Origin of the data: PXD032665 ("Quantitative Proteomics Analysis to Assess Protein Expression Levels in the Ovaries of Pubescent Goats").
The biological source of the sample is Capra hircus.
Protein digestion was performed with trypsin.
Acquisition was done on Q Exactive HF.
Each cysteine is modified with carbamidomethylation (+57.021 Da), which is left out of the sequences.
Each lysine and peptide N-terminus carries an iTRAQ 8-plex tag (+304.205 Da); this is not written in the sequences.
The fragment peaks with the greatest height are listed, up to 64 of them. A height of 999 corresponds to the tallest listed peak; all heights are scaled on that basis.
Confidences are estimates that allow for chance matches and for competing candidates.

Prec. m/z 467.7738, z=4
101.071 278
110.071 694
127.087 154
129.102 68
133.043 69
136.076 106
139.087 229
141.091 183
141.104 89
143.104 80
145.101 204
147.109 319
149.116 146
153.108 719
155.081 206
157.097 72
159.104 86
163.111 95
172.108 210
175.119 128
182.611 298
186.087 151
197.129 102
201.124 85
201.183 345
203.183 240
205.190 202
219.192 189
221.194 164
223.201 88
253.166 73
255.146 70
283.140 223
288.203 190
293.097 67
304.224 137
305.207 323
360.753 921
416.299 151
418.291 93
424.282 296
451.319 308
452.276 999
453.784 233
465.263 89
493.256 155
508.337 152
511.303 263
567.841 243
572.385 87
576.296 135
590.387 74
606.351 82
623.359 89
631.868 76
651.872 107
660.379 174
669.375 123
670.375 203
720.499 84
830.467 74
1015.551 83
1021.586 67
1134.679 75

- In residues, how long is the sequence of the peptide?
  Length: 11 residues.

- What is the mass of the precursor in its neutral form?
  Taking the proton mass 1.00728 off the m/z and then multiplying by 4 gives 1867.066 Da.

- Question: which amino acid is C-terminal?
  Lysine, i.e. K.

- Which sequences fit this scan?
  FPGQLN(+0.98)ADLRK, 0.99

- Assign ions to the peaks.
  101.071 → imm. Q
283.140 → internal-PGQ
360.753 → y3²⁺
424.282 → a1
451.319 → y1
452.276 → b1
453.784 → y5²⁺
511.303 → y6²⁺
567.841 → y7²⁺
590.387 → y2-NH3
606.351 → b3
623.359 → y8-NH3²⁺
631.868 → y8²⁺
651.872 → y9-NH3²⁺
660.379 → y9²⁺
720.499 → y3
830.467 → b5-NH3
1015.551 → b7-H2O
1021.586 → y6
1134.679 → y7

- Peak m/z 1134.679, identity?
  m/z 1134.679: y7, the last 7 residues (LNADLRK), charge 1+.

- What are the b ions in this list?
  b1 and b3.

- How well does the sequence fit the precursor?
  With a calculated m/z of 467.7767, the error comes to -6.2 ppm.

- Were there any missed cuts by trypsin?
  Count: 1. Location: after R10.